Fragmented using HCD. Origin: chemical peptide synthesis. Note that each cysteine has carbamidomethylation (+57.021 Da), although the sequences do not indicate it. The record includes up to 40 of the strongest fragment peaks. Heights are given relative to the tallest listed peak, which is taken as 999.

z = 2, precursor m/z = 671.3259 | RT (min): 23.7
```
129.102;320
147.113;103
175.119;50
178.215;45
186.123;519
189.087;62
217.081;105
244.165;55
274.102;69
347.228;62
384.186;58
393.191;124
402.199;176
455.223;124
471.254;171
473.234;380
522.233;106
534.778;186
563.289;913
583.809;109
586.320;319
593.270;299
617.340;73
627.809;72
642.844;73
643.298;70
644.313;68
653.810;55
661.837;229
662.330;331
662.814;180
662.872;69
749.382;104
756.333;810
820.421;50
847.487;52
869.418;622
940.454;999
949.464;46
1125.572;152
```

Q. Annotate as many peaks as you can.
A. y(1) +R = 175.119 | y(3) +MS = 393.191 | y(4) +E = 522.233 | y(5) +A = 593.270 | y(6) +Y = 756.333 | y(7) +I = 869.418 | y(8) +A = 940.454 | y(9)++ +K = 534.778 | y(10) +G = 1125.572 | y(10)++ = 563.289 | y(11)++ +E = 627.809 | b(2) +SE = 217.081 | b(3) +G = 274.102 | b(4) +K = 402.199 | b(5) +A = 473.234 | b(6) +I = 586.320 | b(7) +Y = 749.382 | b(8) +A = 820.421 | b(9) +E = 949.464 | b(4)-H2O = 384.186 | b(5)-H2O = 455.223 | a(2) = 189.087 | p-NH3++ = 662.814 | int GK = 186.123

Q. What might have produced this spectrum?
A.
* SEGKAIYAEMSR, 99%

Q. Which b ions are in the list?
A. b2, b3, b4, b5, b6, b7, b8 and b9.